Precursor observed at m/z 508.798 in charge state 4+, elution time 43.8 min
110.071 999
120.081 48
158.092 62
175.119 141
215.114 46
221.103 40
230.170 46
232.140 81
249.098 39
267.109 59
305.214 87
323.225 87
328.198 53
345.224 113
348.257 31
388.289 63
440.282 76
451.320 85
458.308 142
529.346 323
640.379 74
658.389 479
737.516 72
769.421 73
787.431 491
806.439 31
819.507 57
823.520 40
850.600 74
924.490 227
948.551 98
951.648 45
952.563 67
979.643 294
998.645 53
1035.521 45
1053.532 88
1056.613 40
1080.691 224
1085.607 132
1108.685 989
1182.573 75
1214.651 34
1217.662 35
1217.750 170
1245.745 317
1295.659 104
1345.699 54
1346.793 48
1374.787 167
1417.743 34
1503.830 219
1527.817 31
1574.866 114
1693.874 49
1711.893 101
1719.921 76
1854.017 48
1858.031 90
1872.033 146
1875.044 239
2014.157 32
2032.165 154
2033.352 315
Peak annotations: 110.071: immonium H; 1108.685: b4; 787.431: y7; 658.389: y6; 529.346: y5; 1245.745: b5; 979.643: b3; 924.490: y8; 1080.691: a4; 1503.830: b7; 1217.750: a5; 1374.787: b6; 2032.165: precursor; 458.308: y4; 175.119: y1; 1574.866: b8; 345.224: y3; 1295.659: y11; 1053.532: y9; 305.214: cleaved tag; 232.140: y2; 1182.573: y10; 850.600: b2; 640.379: y6-H2O; 769.421: y7-H2O; 737.516: b1; 158.092: y1-NH3; 267.109: int EH; 328.198: y3-NH3; 1346.793: a6; 215.114: y2-NH3; 951.648: a3; 1035.521: y9-H2O; 249.098: int EH-H2O
Best candidate: (+304.21)-K(+304.21)LEEHEEALLGR (99%)
Molecular formula: C77[13C]14H152N20[15N]4O27; Share of listed intensity explained: 75%; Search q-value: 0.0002; Neutral mass: 2031.163 Da; Residues the ladder does not order: none

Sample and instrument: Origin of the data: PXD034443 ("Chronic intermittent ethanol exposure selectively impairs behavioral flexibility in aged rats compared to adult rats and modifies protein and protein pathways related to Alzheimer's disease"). The material is from Rattus norvegicus. Sample conditions: material: hippocampus; time: aged (70 weeks old at start); tmt mix: ethanol gavage and water gavage rats; fraction: 22. enzyme=trypsin. Mass spectrometer: Q Exactive HF.